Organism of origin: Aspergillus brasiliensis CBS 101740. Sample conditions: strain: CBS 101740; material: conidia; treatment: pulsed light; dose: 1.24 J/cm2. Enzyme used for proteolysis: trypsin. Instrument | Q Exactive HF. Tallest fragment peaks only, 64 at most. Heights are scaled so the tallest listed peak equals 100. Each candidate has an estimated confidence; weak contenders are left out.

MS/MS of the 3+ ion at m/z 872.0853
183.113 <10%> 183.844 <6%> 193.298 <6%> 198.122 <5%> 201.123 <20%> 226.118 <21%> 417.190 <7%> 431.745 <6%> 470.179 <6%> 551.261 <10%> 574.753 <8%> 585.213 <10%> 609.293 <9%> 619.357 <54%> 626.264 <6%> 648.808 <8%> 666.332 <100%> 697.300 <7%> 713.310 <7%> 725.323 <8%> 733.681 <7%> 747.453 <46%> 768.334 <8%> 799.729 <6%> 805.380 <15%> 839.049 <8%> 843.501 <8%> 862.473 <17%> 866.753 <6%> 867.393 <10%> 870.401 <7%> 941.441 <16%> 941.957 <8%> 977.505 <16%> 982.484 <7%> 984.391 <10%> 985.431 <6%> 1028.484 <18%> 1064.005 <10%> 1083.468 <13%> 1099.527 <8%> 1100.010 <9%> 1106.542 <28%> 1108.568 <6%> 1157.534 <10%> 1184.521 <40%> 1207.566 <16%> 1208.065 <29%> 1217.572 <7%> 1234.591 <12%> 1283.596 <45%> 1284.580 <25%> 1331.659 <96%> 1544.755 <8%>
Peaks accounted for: 183.113 b2-H2O, 198.122 int. PQ-CO, 201.123 b2, 226.118 int. PQ, 417.190 b4, 431.745 y7^2+, 585.213 int. PQEDD, 609.293 y10-NH3^2+, 619.357 y5, 666.332 y11^2+, 713.310 int. PQEDDK, 747.453 y6, 805.380 y22^3+, 862.473 y7, 870.401 b9, 941.441 b10, 977.505 y8, 1028.484 y18^2+, 1064.005 y19^2+, 1099.527 y20^2+, 1106.542 y9, 1184.521 b12, 1207.566 y22^2+, 1208.065 y22^2+ isotope, 1217.572 y10-NH3, 1234.591 y10, 1283.596 b13, 1331.659 y11, 1544.755 y13
Shortlist:
  VTTDAASSHAENVPQEDDKPFTVR, probability 99%
Modifications: none
Matched intensity: 76%
Cleavages seen: 15 of 23
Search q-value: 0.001
Protein match: Pyruvate dehydrogenase E1 component subunit alpha (ASPBRDRAFT_54744, A0A1L9UMV6)
Residues: 26-49
Organism: Aspergillus brasiliensis
Measured neutral mass: 2613.234 Da
Cleavage: one end was not made by the enzyme